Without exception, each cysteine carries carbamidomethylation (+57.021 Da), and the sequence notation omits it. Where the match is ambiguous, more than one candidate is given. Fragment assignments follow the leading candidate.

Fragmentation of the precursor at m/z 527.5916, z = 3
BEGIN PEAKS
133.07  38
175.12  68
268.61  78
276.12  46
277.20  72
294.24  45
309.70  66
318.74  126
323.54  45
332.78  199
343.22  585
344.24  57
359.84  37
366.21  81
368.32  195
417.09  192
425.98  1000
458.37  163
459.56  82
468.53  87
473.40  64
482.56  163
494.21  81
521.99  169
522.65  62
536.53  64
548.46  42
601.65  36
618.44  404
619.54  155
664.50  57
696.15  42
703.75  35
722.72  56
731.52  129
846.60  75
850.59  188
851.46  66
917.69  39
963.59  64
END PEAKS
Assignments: 343.22 -> y3 +PAR, 458.37 -> y4 +D, 618.44 -> y5 +C, 309.70 -> y5++, 731.52 -> y6 +I, 366.21 -> y6++, 846.60 -> y7 +D, 917.69 -> y8 +A, 722.72 -> y12++, 294.24 -> b2 +HR, 536.53 -> b4 +LE, 664.50 -> b5 +Q, 332.78 -> b5++, 368.32 -> b6++ +A, 850.59 -> b7 +D, 425.98 -> b7++, 963.59 -> b8 +I, 482.56 -> b8++, 277.20 -> b2-NH3, 417.09 -> b7-H2O++, 473.40 -> b8-H2O++, 521.99 -> parent-H2O+++, 619.54 -> y5 isotope, 851.46 -> b7 isotope
Putative IDs:
- HRLEQADICDPAR [near certain]
Chemical formula: C64H105N23O22S | Monoisotopic mass: 1579.7525 Da | Matched intensity: 82% | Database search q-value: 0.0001 | Measured neutral mass: 1579.753 Da | Residues whose order the peaks leave open: L3-E4, P11-R13

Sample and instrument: This sample is of Methylorubrum extorquens PA1 origin. The sample: strain: PA1; material: bacterial cells. Digestion of the proteins employed trypsin. Which instrument and fragmentation? Orbitrap Fusion and HCD. Expect fragment mass errors of up to 0.5 m/z.